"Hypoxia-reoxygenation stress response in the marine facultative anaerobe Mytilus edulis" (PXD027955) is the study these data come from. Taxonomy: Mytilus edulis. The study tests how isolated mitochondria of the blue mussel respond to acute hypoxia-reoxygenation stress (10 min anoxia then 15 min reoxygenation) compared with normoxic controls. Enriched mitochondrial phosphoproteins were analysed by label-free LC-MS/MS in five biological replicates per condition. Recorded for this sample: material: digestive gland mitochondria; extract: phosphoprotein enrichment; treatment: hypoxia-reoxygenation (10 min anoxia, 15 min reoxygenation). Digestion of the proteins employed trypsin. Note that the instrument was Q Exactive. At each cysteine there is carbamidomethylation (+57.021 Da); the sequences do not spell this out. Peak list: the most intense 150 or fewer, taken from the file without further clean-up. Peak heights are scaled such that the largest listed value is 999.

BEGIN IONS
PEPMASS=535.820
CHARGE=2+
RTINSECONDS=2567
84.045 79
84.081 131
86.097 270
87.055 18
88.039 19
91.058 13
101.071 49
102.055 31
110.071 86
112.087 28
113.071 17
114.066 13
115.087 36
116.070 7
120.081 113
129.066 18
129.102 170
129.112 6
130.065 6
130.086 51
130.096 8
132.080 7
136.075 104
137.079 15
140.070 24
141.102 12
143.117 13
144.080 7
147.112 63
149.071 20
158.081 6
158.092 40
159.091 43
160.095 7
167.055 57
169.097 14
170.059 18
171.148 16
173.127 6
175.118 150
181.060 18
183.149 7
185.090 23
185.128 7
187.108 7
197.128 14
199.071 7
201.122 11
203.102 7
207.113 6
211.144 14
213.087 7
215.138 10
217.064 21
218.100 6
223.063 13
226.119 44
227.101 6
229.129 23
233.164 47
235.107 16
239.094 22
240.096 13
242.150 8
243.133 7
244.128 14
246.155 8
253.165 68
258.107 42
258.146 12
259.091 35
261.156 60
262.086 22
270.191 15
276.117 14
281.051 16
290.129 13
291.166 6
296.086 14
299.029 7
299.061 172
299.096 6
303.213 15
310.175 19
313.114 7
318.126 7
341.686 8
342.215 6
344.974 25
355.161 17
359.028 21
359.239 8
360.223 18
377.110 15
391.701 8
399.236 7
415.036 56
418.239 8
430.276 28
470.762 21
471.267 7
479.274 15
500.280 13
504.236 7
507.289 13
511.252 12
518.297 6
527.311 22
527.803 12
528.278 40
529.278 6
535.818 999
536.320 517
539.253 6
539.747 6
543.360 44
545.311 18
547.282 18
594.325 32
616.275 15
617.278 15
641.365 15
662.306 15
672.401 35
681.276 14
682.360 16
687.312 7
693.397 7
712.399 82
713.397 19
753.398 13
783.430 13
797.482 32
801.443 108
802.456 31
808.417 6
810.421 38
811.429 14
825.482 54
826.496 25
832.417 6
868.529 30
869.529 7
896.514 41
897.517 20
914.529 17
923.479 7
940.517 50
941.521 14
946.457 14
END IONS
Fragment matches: [(84.045, "immonium E-H2O"), (86.097, "immonium L/I"), (102.055, "immonium E"), (112.087, "immonium R-NH3"), (129.112, "immonium R"), (158.092, "y1-NH3"), (175.118, "y1"), (229.129, "y2-NH3"), (246.155, "y2"), (253.165, "b2-NH3"), (270.191, "b2"), (342.215, "y3-NH3"), (359.239, "y3"), (399.236, "b3"), (430.276, "y4"), (470.762, "y8-NH3++"), (471.267, "y8-NH3++ iso1"), (479.274, "y8++"), (500.280, "a4"), (511.252, "b4-NH3"), (528.278, "b4"), (529.278, "b4 iso1"), (535.818, "precursor++"), (536.320, "precursor++ iso1"), (543.360, "y5"), (641.365, "b5"), (672.401, "y6"), (712.399, "b6"), (713.397, "b6 iso1"), (783.430, "y7-H2O"), (797.482, "a7"), (801.443, "y7"), (825.482, "b7"), (896.514, "b8"), (897.517, "b8 iso1"), (940.517, "y8-NH3"), (941.521, "y8-NH3 iso1")]
Candidate peptides:
- IREEIALAR (confidence 0.99)
Mods: none | Chemical formula: C46H83N15O14 | Monoisotopic mass: 1069.6244 Da | Explained intensity: 53% | Bonds covered: 8 of 8 | Source protein: Mitochondrial mRNA-processing protein COX24 C-terminal domain-containing protein (MEDL_31830, A0A8S3SAC8) | Measured neutral mass: 1069.625 Da